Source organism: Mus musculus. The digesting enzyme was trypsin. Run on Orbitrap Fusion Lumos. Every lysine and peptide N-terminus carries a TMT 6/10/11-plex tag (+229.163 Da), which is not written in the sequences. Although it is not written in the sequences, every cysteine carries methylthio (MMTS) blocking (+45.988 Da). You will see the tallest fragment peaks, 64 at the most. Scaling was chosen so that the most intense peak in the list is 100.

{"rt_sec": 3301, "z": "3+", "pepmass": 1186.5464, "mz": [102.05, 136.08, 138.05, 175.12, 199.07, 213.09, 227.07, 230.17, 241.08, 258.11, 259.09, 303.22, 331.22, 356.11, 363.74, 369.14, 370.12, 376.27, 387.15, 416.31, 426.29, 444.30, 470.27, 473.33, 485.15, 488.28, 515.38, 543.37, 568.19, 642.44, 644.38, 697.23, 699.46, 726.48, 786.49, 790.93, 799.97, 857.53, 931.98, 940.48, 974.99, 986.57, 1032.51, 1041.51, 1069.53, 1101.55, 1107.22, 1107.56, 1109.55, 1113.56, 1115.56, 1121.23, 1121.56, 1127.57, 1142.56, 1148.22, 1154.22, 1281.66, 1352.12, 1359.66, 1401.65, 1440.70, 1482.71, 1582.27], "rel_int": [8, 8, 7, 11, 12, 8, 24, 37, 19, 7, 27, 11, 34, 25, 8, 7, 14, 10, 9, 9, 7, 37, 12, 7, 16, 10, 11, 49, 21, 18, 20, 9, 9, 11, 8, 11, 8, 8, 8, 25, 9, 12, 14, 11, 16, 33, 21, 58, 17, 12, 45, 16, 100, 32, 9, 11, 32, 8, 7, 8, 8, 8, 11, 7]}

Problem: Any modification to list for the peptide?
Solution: Yes: phosphorylation on S17 and phosphorylation on S20.

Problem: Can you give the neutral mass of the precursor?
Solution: By the relation M = (m/z − 1.00728) × 3, M is 3556.617 Da.

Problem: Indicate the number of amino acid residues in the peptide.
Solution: A total of 29 residues.

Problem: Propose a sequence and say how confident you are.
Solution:
- TLVVGSAESYTSRPSDS[Phospho]DVS[Phospho]LEEDREALR (0.85)
- TLVVGSAESYTSRPS[Phospho]DSDVS[Phospho]LEEDREALR (0.05)
Same sequence; the site is what is uncertain.

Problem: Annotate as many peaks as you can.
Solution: y1 (175.12) | y4 (488.28) | y5 (644.38) | b1 (331.22) | b2 (444.30) | b3 (543.37) | b4 (642.44) | b5 (699.46) | b6 (786.49) | b7 (857.53) | b8 (986.57) | b13²⁺ (790.93) | b16²⁺ (940.48) | y4-H2O (470.27) | y9-NH3 (1113.56) | b2-H2O (426.29) | b16-NH3²⁺ (931.98) | b17-H3PO4²⁺ (974.99) | b18-H3PO4²⁺ (1032.51) | a1 (303.22) | a2 (416.31) | a3 (515.38) | imm E (102.05) | imm Y (136.08) | whole tag (230.17)

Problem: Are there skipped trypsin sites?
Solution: Count: 1. Location: after R25.

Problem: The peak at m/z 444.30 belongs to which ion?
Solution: m/z 444.30 is labelled b2, which refers to the first 2 residues (TL), charge 1+.

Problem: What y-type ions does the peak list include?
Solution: y1, y4 and y5.